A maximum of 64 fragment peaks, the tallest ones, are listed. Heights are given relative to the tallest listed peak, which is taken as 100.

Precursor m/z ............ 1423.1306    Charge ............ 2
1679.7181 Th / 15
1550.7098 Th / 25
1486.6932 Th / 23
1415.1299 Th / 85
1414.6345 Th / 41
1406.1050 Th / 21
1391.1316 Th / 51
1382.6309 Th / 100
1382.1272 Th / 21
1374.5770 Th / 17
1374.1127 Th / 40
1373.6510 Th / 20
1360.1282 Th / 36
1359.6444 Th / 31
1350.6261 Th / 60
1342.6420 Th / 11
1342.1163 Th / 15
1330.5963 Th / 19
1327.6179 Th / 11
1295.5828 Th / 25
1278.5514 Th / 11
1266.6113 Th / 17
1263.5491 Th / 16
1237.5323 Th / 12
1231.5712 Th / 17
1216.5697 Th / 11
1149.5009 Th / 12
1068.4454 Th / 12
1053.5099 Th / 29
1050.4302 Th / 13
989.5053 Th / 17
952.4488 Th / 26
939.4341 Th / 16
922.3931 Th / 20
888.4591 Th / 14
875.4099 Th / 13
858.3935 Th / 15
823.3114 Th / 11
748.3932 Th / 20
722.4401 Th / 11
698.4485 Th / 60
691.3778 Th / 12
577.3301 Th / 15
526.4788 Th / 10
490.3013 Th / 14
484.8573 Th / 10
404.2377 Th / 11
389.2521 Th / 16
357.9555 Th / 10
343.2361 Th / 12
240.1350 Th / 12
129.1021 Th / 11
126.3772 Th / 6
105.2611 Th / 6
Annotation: 389.2521: y3 +NKK | 490.3013: y4 +T | 577.3301: y5 +S | 691.3778: y6 +N | 748.3932: y7 +G | 952.4488: y9 +GM(+15.99) | 1053.5099: y10 +T | 1216.5697: y11 +Y | 1330.5963: y12 +N | 1550.7098: y14 +GY | 1679.7181: y15 +E | 1295.5828: b10 | 129.1021: y1-H2O | 888.4591: y9-CH4SO | 989.5053: y10-CH4SO | 1266.6113: y12-CH4SO | 1486.6932: y14-CH4SO | 240.1350: b2-NH3 | 823.3114: b6-NH3 | 875.4099: b7-CH4SO | 922.3931: b7-NH3 | 1050.4302: b8-NH3 | 1149.5009: b9-NH3 | 1278.5514: b10-NH3 | 1391.1316: precursor-CH4SO^2+ | 1414.6345: precursor-NH3^2+ | 1415.1299: precursor-NH3^2+ 13C
Top candidate: QKFM(+15.99)C(+57.02)EVQVEGYNYTGM(+15.99)GNSTNKK (prob. 90%)
Modified residues: oxidation on M4, carbamidomethylation on C5 and oxidation on M17
Error: -1.8 ppm
Explained intensity: 49%
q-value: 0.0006
Protein: ATP-dependent RNA helicase A (DHX9, Q08211)
Location: 32-55
Taxon: Homo sapiens
Neutral mass: 2844.247 Da
Residues whose order the peaks leave open: Q1-V9, G11-Y12, G16-M17, N22-K24

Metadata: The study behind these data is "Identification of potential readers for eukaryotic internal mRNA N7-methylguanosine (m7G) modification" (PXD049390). The sample derives from Homo sapiens. Sample details: strain: HepG2; material: cell lysate; extract: biotinylated RNA probe streptavidin pull-down; fraction: gel band 02. Proteolysis was carried out with trypsin. These spectra were measured on Orbitrap Fusion Lumos.